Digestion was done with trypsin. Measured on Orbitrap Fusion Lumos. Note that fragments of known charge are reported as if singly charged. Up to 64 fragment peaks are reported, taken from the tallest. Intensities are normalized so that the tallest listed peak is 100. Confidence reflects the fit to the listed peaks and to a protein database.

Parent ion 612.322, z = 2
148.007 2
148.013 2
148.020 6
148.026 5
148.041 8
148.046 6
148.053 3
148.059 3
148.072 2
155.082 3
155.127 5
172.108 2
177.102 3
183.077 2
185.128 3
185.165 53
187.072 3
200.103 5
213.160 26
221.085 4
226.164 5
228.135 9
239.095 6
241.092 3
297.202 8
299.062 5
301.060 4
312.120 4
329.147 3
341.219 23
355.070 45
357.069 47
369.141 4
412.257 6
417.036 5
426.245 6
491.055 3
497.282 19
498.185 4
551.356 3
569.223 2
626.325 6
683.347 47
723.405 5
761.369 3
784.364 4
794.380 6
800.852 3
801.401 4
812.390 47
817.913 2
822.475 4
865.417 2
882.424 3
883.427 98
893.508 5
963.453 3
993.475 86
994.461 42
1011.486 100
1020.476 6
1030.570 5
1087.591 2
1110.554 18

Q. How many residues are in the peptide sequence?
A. It contains 12 residues.

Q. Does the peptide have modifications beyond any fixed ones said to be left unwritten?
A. Yes (a heavy SILAC label on K12).

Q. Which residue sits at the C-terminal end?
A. Lysine, K.

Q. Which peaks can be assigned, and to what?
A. 155.13 = y1; 172.11 = int. QA-CO; 185.17 = a2; 187.07 = int. EG; 200.10 = int. QA; 213.16 = b2; 226.16 = y2; 228.14 = int. VQ; 297.20 = y3; 329.15 = int. QAE; 341.22 = b3; 412.26 = b4; 426.25 = y4; 497.28 = y5; 626.33 = y6; 683.35 = y7; 794.38 = y8-H2O; 812.39 = y8; 865.42 = y9-H2O; 883.43 = y9; 993.48 = y10-H2O; 994.46 = y10-NH3; 1011.49 = y10; 1110.55 = y11

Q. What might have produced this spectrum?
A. IVQAEGEAEAAK[Label:13C(6)15N(2)]
Confidence: almost certain, 99%

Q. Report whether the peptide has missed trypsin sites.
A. No missed cleavages.